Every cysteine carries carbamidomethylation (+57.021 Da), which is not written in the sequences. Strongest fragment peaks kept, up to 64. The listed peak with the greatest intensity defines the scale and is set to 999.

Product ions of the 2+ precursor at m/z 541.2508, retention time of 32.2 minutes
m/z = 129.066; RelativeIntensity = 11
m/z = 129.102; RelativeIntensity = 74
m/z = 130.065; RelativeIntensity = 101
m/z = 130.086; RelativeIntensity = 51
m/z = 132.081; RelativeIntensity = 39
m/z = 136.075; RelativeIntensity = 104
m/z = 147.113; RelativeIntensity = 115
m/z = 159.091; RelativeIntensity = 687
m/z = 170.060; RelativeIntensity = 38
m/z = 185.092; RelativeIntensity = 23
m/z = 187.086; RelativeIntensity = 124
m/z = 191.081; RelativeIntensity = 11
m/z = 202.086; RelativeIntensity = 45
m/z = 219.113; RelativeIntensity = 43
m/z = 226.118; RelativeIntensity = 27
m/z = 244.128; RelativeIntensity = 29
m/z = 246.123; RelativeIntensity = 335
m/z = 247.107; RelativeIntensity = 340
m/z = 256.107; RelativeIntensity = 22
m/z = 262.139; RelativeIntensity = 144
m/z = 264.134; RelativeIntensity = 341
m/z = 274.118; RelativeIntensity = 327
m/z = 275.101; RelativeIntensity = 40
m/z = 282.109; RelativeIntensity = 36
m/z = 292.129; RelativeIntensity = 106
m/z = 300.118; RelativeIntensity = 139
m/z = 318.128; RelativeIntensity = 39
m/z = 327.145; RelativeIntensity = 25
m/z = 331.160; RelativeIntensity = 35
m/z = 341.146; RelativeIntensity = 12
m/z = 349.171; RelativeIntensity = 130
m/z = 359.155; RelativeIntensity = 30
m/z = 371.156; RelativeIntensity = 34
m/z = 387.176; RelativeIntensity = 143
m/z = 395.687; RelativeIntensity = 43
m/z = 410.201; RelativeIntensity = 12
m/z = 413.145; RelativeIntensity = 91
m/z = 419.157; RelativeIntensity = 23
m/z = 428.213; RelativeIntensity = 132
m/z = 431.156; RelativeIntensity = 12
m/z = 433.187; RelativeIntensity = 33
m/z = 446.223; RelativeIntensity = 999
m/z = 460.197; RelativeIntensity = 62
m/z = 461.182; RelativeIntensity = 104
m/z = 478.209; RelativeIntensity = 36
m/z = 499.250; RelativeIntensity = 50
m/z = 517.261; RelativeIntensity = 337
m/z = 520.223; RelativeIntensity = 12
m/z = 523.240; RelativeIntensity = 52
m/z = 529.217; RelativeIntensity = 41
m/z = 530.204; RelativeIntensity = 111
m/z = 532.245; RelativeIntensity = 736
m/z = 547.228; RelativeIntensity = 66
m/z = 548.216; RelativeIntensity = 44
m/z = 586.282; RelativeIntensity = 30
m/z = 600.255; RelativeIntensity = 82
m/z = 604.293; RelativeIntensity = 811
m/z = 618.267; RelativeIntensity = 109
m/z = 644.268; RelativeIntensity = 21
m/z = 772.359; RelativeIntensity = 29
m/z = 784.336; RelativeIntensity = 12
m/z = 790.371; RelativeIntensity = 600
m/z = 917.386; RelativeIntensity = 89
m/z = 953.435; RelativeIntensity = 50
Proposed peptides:
  QYWSAPSDK, 0.99
Modifications: none | Formula: C49H68N12O16 | Theoretical neutral mass: 1080.4876 Da | Precursor neutral mass: 1080.487 Da | Residues the ladder does not order: none
Peak identities: 129.102: y1-H2O, 130.086: y1-NH3, 136.075: immonium Y, 147.113: y1, 159.091: immonium W, 185.092: int(PS), 244.128: y2-H2O, 262.139: y2, 264.134: a2, 274.118: b2-H2O, 275.101: b2-NH3, 282.109: int(PSD-H2O), 292.129: b2, 300.118: int(PSD), 331.160: y3-H2O, 349.171: y3, 371.156: int(APSD), 387.176: y7-NH3^2+, 395.687: y7^2+, 428.213: y4-H2O, 446.223: y4, 460.197: b3-H2O, 461.182: b3-NH3, 478.209: b3, 499.250: y5-H2O, 517.261: y5, 532.245: parent-H2O^2+, 547.228: b4-H2O, 548.216: b4-NH3, 586.282: y6-H2O, 604.293: y6, 618.267: b5-H2O, 772.359: y7-H2O, 790.371: y7, 917.386: b8-H2O, 953.435: y8

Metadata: Sample species: Homo sapiens. Which fragmentation method? HCD.